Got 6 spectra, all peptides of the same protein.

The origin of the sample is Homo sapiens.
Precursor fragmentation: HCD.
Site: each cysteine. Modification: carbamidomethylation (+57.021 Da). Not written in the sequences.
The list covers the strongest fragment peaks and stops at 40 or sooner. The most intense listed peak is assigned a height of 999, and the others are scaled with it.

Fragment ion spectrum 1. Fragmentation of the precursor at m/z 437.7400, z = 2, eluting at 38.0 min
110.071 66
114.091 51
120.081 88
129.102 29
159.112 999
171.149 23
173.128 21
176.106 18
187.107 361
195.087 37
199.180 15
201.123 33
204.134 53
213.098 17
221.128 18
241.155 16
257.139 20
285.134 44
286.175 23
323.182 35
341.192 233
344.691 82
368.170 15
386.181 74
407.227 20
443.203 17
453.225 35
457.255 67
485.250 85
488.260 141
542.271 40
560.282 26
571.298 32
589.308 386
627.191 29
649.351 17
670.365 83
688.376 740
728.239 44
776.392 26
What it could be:
* SVVTFHGK: 0.99
Peak identities:
110.071 66 immonium H
114.091 51 none
120.081 88 immonium F
129.102 29 y1-H2O
159.112 999 a2
171.149 23 none
173.128 21 int. VT-CO
176.106 18 none
187.107 361 b2
195.087 37 int. HG
199.180 15 none
201.123 33 int. VT
204.134 53 y2
213.098 17 none
221.128 18 none
241.155 16 none
257.139 20 int. FH-CO
285.134 44 int. FH
286.175 23 b3
323.182 35 y3-H2O
341.192 233 y3
344.691 82 y6^2
368.170 15 int. TFH-H2O
386.181 74 int. TFH
407.227 20 none
443.203 17 int. TFHG
453.225 35 none
457.255 67 none
485.250 85 int. VTFH
488.260 141 y4
542.271 40 none
560.282 26 none
571.298 32 y5-H2O
589.308 386 y5
627.191 29 none
649.351 17 none
670.365 83 y6-H2O
688.376 740 y6
728.239 44 none
776.392 26 none

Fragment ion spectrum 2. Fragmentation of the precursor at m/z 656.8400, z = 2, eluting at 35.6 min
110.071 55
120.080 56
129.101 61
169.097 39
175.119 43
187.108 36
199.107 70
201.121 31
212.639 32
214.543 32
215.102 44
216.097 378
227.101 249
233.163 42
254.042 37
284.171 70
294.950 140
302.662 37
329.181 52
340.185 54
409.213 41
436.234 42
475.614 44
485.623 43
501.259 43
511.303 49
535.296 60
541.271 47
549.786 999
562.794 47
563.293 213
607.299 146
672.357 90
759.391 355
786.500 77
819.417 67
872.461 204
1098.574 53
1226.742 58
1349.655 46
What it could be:
* VDPEISHVNFR: 0.90
Peak identities:
110.071 55 immonium H
120.080 56 immonium F
129.101 61 none
169.097 39 none
175.119 43 y1
187.108 36 a2
199.107 70 int. PE-CO
201.121 31 int. IS
212.639 32 none
214.543 32 none
215.102 44 b2
216.097 378 none
227.101 249 int. PE
233.163 42 none
254.042 37 none
284.171 70 none
294.950 140 none
302.662 37 none
329.181 52 none
340.185 54 int. PEI
409.213 41 none
436.234 42 y3
475.614 44 none
485.623 43 none
501.259 43 y8^2
511.303 49 none
535.296 60 y4
541.271 47 y9-NH3^2
549.786 999 y9^2
562.794 47 none
563.293 213 none
607.299 146 y10^2
672.357 90 y5
759.391 355 y6
786.500 77 none
819.417 67 none
872.461 204 y7
1098.574 53 y9
1226.742 58 none
1349.655 46 none

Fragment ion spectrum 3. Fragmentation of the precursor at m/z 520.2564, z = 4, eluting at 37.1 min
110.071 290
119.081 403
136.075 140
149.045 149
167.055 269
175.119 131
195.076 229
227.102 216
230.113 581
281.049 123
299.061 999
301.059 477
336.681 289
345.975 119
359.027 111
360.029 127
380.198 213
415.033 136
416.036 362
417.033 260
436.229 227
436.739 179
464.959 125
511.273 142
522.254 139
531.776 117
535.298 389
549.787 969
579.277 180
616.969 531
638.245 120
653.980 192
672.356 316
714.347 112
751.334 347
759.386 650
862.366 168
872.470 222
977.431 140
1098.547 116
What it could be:
* TQLGNHDVDPEISHVNFR: 0.99
Peak identities:
110.071 290 immonium H
119.081 403 none
136.075 140 none
149.045 149 none
167.055 269 none
175.119 131 y1
195.076 229 none
227.102 216 int. PE
230.113 581 b2
281.049 123 none
299.061 999 none
301.059 477 none
336.681 289 y5^2
345.975 119 none
359.027 111 none
360.029 127 none
380.198 213 y6^2
415.033 136 none
416.036 362 none
417.033 260 none
436.229 227 y3
436.739 179 y7^2
464.959 125 none
511.273 142 none
522.254 139 y13^3
531.776 117 none
535.298 389 y4
549.787 969 y9^2
579.277 180 y15^3
616.969 531 y16^3
638.245 120 none
653.980 192 none
672.356 316 y5
714.347 112 y12^2
751.334 347 none
759.386 650 y6
862.366 168 none
872.470 222 y7
977.431 140 none
1098.547 116 none

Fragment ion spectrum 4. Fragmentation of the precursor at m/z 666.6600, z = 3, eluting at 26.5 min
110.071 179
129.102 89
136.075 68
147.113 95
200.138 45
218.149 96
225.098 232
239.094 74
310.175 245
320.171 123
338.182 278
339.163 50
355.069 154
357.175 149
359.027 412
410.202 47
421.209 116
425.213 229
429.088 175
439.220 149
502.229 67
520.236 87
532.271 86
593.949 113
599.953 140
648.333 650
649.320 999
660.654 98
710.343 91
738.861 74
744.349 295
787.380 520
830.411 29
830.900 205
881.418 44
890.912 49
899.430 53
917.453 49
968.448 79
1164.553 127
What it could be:
* SIHSPGPASPVSHPDGQEAK: 0.99
Peak identities:
110.071 179 immonium H
129.102 89 y1-H2O
136.075 68 none
147.113 95 y1
200.138 45 y2-H2O
218.149 96 y2
225.098 232 none
239.094 74 none
310.175 245 none
320.171 123 b3-H2O
338.182 278 b3
339.163 50 int. SPGP
355.069 154 none
357.175 149 none
359.027 412 none
410.202 47 int. PGPAS
421.209 116 none
425.213 229 b4
429.088 175 none
439.220 149 none
502.229 67 none
520.236 87 none
532.271 86 y5
593.949 113 none
599.953 140 y18^3
648.333 650 none
649.320 999 none
660.654 98 p-H2O^3
710.343 91 y14^2
738.861 74 y15^2
744.349 295 y7
787.380 520 y16^2
830.411 29 none
830.900 205 y17^2
881.418 44 y8
890.912 49 b18^2
899.430 53 y18^2
917.453 49 none
968.448 79 y9
1164.553 127 y11

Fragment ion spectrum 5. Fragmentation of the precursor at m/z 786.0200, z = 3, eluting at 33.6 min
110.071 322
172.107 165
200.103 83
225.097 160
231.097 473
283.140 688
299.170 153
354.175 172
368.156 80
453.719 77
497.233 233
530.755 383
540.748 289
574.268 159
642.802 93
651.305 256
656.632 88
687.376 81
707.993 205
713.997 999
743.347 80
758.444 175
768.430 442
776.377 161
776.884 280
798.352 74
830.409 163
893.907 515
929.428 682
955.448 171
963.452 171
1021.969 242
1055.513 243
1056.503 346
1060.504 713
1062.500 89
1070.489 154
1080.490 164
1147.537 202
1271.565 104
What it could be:
* ESPGQAGMNSIHSPGPASPVSHPD: 0.90
Peak identities:
110.071 322 immonium H
172.107 165 int. QA-CO
200.103 83 int. QA
225.097 160 int. HS
231.097 473 y2
283.140 688 int. PGQ
299.170 153 none
354.175 172 int. PGQA
368.156 80 y3
453.719 77 y9^2
497.233 233 none
530.755 383 y11^2
540.748 289 none
574.268 159 y12^2
642.802 93 y13^2
651.305 256 y6
656.632 88 none
687.376 81 none
707.993 205 none
713.997 999 y22^3
743.347 80 none
758.444 175 none
768.430 442 none
776.377 161 none
776.884 280 none
798.352 74 none
830.409 163 none
893.907 515 y18^2
929.428 682 y19^2
955.448 171 none
963.452 171 y10
1021.969 242 y21^2
1055.513 243 none
1056.503 346 none
1060.504 713 y11
1062.500 89 none
1070.489 154 y22^2
1080.490 164 none
1147.537 202 y12
1271.565 104 none

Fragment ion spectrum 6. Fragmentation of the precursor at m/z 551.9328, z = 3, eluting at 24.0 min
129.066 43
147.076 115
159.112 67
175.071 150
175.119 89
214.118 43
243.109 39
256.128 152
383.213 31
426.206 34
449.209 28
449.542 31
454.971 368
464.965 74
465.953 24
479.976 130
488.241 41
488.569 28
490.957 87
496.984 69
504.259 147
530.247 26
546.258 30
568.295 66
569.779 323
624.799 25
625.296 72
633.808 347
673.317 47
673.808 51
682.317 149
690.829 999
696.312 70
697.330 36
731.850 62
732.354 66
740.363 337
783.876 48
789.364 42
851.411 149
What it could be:
* SSVNQMRPGEGQAHR: 0.99
Peak identities:
129.066 43 none
147.076 115 a2
159.112 67 none
175.071 150 b2
175.119 89 y1
214.118 43 int. VN
243.109 39 int. NQ
256.128 152 b3-H2O
383.213 31 y3
426.206 34 y8^2
449.209 28 none
449.542 31 none
454.971 368 none
464.965 74 none
465.953 24 none
479.976 130 none
488.241 41 none
488.569 28 none
490.957 87 none
496.984 69 none
504.259 147 y9^2
530.247 26 int. NQMR
546.258 30 p-NH3^3
568.295 66 y5
569.779 323 y10^2
624.799 25 y11-H2O^2
625.296 72 y11-NH3^2
633.808 347 y11^2
673.317 47 none
673.808 51 none
682.317 149 y12-NH3^2
690.829 999 y12^2
696.312 70 none
697.330 36 y6
731.850 62 y13-NH3^2
732.354 66 y13-NH3^2+i
740.363 337 y13^2
783.876 48 y14^2
789.364 42 none
851.411 149 y8

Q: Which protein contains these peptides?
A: Zinc finger and SCAN domain-containing protein 5A (ZSCAN5A, Q9BUG6).

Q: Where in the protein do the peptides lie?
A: TQLGNHDVDPEISHVNFR (31-48), VDPEISHVNFR (38-48), SVVTFHGK (129-136), SSVNQMRPGEGQAHR (167-181), ESPGQAGMNSIHSPGPASPVSHPD (323-346), SIHSPGPASPVSHPDGQEAK (332-351).

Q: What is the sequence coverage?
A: They cover 14% of the protein, 70 of its 496 residues.